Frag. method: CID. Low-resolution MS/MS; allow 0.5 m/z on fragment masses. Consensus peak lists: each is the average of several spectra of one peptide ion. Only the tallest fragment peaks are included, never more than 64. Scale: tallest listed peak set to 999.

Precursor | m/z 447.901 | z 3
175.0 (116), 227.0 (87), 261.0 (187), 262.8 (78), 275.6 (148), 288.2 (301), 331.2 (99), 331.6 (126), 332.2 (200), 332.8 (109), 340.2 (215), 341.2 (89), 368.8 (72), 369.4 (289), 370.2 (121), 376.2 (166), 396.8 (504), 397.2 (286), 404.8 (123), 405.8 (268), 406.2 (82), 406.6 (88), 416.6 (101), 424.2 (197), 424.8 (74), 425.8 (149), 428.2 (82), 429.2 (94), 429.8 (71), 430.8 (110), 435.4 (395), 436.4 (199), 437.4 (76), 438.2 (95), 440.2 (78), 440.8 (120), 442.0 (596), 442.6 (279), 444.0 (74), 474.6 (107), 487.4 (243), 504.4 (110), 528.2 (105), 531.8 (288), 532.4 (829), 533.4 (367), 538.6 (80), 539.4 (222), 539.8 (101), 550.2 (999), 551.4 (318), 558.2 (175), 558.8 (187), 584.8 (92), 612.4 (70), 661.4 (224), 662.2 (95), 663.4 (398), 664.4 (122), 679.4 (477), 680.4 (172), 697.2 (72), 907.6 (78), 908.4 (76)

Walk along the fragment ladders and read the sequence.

Given a precursor m/z of 447.901 and a charge of 3+, the neutral mass equals 1340.681 Da.

y series, read from the C-terminus, beginning at water plus a proton (19.018):
y1 175.0: +156.0 = R
y2 288.2: +113.2 = L/I
y3 435.4: +147.2 = F
y4 550.2: +114.8 = D
y5 679.4: +129.2 = E
The gap from the last y ion to the whole peptide (MH+) is 662.3, which corresponds to a gap, not read here

b ions, from the N-terminus, starting at a proton (1.007):
b 369.4: +368.4 = a gap, not read here
b 532.4: +163.0 = Y
b 663.4: +131.0 = M
b 907.6: +244.2 = a gap consistent with D + E, or F + P, or L/I + M, or M(+15.99) + P
Last b -> MH+ - H2O (whole peptide): 416.1 = a gap, not read here

Together the steps give {368.4}YMEDFLR, with each open stretch written as its mass. L is written for L/I.

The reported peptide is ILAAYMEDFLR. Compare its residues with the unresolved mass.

Gap 368.4 -> ILAA (368.242)
Its calculated mass is 1340.680 Da, and the precursor gives 1340.681.

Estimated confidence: very high, 99%
Annotated peaks:
| m/z | ion |
|---|---|
| 175.0 | y1 |
| 288.2 | y2 |
| 332.2 | b6++ |
| 340.2 | y5++ |
| 369.4 | b4 |
| 396.8 | b7++ |
| 405.8 | y6++ |
| 435.4 | y3 |
| 442.0 | precursor-H2O+++ |
| 487.4 | y7++ |
| 528.2 | b9++ |
| 532.4 | b5 |
| 533.4 | b5 13C |
| 550.2 | y4 |
| 558.2 | y9++ |
| 663.4 | b6 |
| 664.4 | b6 13C |
| 679.4 | y5 |
| 680.4 | y5 13C |
| 907.6 | b8 |